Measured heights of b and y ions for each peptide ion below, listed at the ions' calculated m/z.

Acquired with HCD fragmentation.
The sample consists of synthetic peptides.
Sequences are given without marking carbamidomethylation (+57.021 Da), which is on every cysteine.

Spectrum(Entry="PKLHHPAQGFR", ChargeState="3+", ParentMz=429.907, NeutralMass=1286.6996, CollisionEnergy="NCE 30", MZ=[175.119, 226.155, 307.182, 338.182, 379.209, 391.227, 406.712, 475.241, 507.267, 531.783, 578.305, 595.831, 613.357, 675.357, 812.416], i=[13.6, 10.8, 15.0, 46.9, 10.3, 5.7, 22.4, 21.5, 31.2, 23.0, 27.8, 42.4, 14.4, 100.0, 27.6], annotation=["y(1)", "b(2)", "b(5)^2", "y(6)^2", "y(3)", "b(7)^2", "y(7)^2", "y(8)^2", "y(4)", "y(9)^2", "y(5)", "y(10)^2", "b(5)", "y(6)", "y(7)"])

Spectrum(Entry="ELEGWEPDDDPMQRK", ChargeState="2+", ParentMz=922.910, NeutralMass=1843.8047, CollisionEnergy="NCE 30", MZ=[243.134, 303.214, 372.177, 429.198, 431.272, 551.253, 615.277, 615.775, 659.366, 708.814, 737.325, 744.320, 774.393, 801.846, 858.388, 889.420, 1004.447, 1101.499, 1186.453, 1230.542, 1416.621, 1473.643], i=[8.7, 1.9, 7.3, 5.5, 1.6, 17.4, 11.2, 4.9, 76.5, 2.2, 17.9, 20.0, 15.0, 14.1, 2.5, 12.6, 2.6, 100.0, 2.5, 28.9, 4.1, 5.9], annotation=["b(2)", "y(2)", "b(3)", "b(4)", "y(3)", "y(9)^2", "b(5)", "y(10)^2", "y(5)", "y(11)^2", "y(12)^2", "b(6)", "y(6)", "y(13)^2", "y(14)^2", "y(7)", "y(8)", "y(9)", "b(10)", "y(10)", "y(11)", "y(12)"])

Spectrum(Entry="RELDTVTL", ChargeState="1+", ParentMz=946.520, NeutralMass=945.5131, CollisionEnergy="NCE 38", MZ=[132.102, 233.150, 286.151, 399.235, 514.262, 615.310, 714.378, 815.426], i=[1.8, 4.2, 13.3, 15.0, 100.0, 6.6, 4.6, 3.8], annotation=["y(1)", "y(2)", "b(2)", "b(3)", "b(4)", "b(5)", "b(6)", "b(7)"])

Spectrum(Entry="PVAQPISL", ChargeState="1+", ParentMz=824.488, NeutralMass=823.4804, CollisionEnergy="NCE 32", MZ=[132.102, 197.128, 219.134, 268.166, 332.218, 396.224, 429.271, 493.277, 557.329, 606.361, 628.366, 693.393], i=[0.8, 64.1, 17.7, 81.0, 5.2, 100.0, 78.3, 24.9, 5.6, 11.2, 0.7, 4.6], annotation=["y(1)", "b(2)", "y(2)", "b(3)", "y(3)", "b(4)", "y(4)", "b(5)", "y(5)", "b(6)", "y(6)", "b(7)"])

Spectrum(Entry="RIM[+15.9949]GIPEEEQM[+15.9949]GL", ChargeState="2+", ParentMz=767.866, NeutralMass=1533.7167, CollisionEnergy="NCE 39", MZ=[132.102, 189.123, 270.192, 336.159, 342.697, 407.218, 417.228, 464.217, 471.739, 474.249, 536.261, 587.333, 600.290, 684.386, 813.429, 942.471, 948.398, 1071.514, 1199.573], i=[5.3, 12.4, 3.6, 24.5, 1.3, 0.7, 6.8, 2.1, 2.0, 27.7, 0.8, 100.0, 0.6, 0.8, 19.8, 20.8, 2.3, 16.4, 5.0], annotation=["y(1)", "y(2)", "b(2)", "y(3)", "b(6)^2", "b(7)^2", "b(3)", "y(4)", "b(8)^2", "b(4)", "b(9)^2", "b(5)", "b(10)^2", "b(6)", "b(7)", "b(8)", "y(8)", "b(9)", "b(10)"])

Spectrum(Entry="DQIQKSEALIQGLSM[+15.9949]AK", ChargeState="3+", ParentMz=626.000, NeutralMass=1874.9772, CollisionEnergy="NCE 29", MZ=[147.113, 218.150, 244.093, 357.177, 365.185, 375.694, 415.206, 432.236, 450.725, 452.217, 485.235, 507.267, 563.809, 565.301, 613.330, 622.323, 627.838, 656.349, 696.382, 700.362, 750.381, 760.411, 816.953, 829.405, 863.466, 900.442, 976.550, 1013.526, 1047.587, 1126.610, 1263.661], i=[4.3, 4.8, 34.0, 9.5, 9.2, 10.0, 3.2, 8.3, 15.7, 21.3, 7.2, 13.1, 2.9, 12.8, 3.4, 100.0, 1.6, 6.5, 5.1, 2.9, 64.8, 3.6, 9.0, 8.3, 24.8, 51.9, 3.9, 62.1, 1.1, 12.2, 1.0], annotation=["y(1)", "y(2)", "b(2)", "b(3)", "y(3)", "y(7)^2", "b(7)^2", "y(8)^2", "b(8)^2", "y(4)", "b(4)", "b(9)^2", "b(10)^2", "y(5)", "b(5)", "y(6)", "b(11)^2", "b(12)^2", "y(13)^2", "b(6)", "y(7)", "y(14)^2", "y(15)^2", "b(7)", "y(8)", "b(8)", "y(9)", "b(9)", "y(10)", "b(10)", "y(12)"])

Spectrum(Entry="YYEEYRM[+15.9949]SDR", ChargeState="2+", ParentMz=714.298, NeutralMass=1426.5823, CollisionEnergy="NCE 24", MZ=[175.119, 327.134, 422.193, 456.177, 486.714, 551.235, 632.767, 1253.478], i=[100.0, 17.3, 37.3, 4.2, 27.2, 5.8, 6.1, 80.5], annotation=["y(1)", "b(2)", "y(6)^2", "b(3)", "y(7)^2", "y(8)^2", "y(9)^2", "b(9)"])

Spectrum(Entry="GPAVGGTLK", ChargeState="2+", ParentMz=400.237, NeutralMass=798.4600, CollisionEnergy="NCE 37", MZ=[147.113, 155.081, 226.119, 260.197, 361.245, 371.727, 382.208, 418.266, 475.287, 574.356, 645.393], i=[58.6, 100.0, 59.5, 29.7, 8.1, 4.2, 5.5, 7.9, 49.0, 34.4, 41.5], annotation=["y(1)", "b(2)", "b(3)", "y(2)", "y(3)", "y(8)^2", "b(5)", "y(4)", "y(5)", "y(6)", "y(7)"])

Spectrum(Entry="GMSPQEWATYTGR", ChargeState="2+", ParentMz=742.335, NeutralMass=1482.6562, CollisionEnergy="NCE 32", MZ=[175.119, 189.069, 232.140, 276.101, 333.188, 496.251, 556.262, 597.299, 604.788, 648.304, 668.336, 854.416, 887.372, 983.458, 1111.517, 1208.569, 1295.601], i=[8.8, 26.2, 12.7, 10.6, 17.5, 22.6, 2.6, 47.6, 75.7, 9.9, 83.0, 100.0, 2.7, 88.4, 31.8, 51.7, 10.9], annotation=["y(1)", "b(2)", "y(2)", "b(3)", "y(3)", "y(4)", "y(9)^2", "y(5)", "y(10)^2", "y(11)^2", "y(6)", "y(7)", "b(8)", "y(8)", "y(9)", "y(10)", "y(11)"])

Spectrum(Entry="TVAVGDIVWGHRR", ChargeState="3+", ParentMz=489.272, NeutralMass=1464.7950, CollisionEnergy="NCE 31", MZ=[175.119, 201.123, 272.160, 331.220, 356.194, 371.229, 405.728, 428.250, 462.270, 519.783, 525.300, 548.294, 597.828, 633.347, 682.881, 711.380, 810.448], i=[4.8, 16.2, 4.9, 0.2, 0.3, 0.2, 1.2, 0.7, 13.4, 1.7, 0.9, 15.6, 15.3, 100.0, 2.8, 1.1, 0.6], annotation=["y(1)", "b(2)", "b(3)", "y(2)", "y(5)^2", "b(4)", "y(6)^2", "b(5)", "y(7)^2", "y(8)^2", "y(4)", "y(9)^2", "y(10)^2", "y(11)^2", "y(12)^2", "y(5)", "y(6)"])